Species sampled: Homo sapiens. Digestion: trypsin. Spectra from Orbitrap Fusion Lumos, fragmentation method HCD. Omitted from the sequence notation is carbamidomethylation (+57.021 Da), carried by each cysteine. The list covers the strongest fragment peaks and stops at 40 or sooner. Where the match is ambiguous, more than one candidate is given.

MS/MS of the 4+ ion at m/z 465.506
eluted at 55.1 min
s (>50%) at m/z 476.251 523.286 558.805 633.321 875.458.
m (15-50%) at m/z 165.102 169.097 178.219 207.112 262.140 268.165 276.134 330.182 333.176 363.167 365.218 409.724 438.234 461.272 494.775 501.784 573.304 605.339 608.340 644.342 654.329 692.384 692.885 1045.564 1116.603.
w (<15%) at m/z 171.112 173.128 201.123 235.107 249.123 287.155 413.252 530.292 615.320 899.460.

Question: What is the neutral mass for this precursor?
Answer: 1857.995 Da. Working: subtract the proton mass 1.00728 from the m/z, then multiply by 4.

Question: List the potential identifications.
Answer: ISFQPAVAGIK[+114.0429]GDKADK
Confidence: near certain

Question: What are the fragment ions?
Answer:
262.140,y2+
333.176,y3+
461.272,y4+
633.321,y6+
875.458,y7+
438.234,y7++
494.775,y8++
330.182,y8+++
1045.564,y9+
523.286,y9++
1116.603,y10+
558.805,y10++
608.340,y11++
692.384,y13++
201.123,b2+
476.251,b4+
573.304,b5+
644.342,b6+
605.339,b11-NH3++
173.128,a2+
169.097,int(PA)
171.112,int(AV)
207.112,int(SF-CO)
235.107,int(SF)
268.165,int(PAV)
276.134,int(FQ)
363.167,int(SFQ)
413.252,int(GIK[+114.0429])
692.885,y13++ iso1